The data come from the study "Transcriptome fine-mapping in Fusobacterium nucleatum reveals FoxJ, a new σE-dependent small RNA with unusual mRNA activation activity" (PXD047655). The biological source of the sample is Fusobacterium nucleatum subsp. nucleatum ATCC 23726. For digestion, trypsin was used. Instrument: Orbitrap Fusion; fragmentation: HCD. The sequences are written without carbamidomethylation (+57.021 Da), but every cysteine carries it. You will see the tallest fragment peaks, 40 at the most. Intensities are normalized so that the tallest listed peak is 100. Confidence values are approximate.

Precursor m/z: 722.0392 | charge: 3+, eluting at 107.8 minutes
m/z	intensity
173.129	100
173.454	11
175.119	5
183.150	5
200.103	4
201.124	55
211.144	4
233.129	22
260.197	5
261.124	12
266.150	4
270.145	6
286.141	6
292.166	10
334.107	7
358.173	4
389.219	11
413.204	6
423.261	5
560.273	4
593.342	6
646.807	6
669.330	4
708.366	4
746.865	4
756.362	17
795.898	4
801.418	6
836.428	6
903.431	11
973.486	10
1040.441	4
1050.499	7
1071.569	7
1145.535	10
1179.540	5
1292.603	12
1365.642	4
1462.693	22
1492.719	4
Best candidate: TVLPYKPSVEFFSMDYIK
Match probability: 99%
Not ruled out: none in contention
Mods: none; Elemental formula: C104H154N20O28S; Monoisotopic mass: 2163.0962 Da; Mass error: -0.2 ppm; Cleavages seen: 11 of 17; Species: Fusobacterium nucleatum; Neutral mass: 2163.096 Da; Stretches of unproven order: T1-V2, L3-Y5, S8-V9, M14-D15, I17-K18
Fragment assignments: a2 = 173.129 | b2 = 201.124 | y12 = 1462.693 | PY-CO internal = 233.129 | y6 = 756.362 | PY internal = 261.124 | PYK internal = 389.219 | y7 = 903.431 | YK internal = 292.166 | y16-H2O 2+ = 973.486 | y8 = 1050.499 | SMD internal = 334.107 | PSVE internal = 413.204 | y3 = 423.261 | y9 = 1179.540 | LP-CO internal = 183.150 | y2 = 260.197 | y5 = 669.330 | PSVEF internal = 560.273 | LP internal = 211.144 | y13 2+ = 795.898 | y11 = 1365.642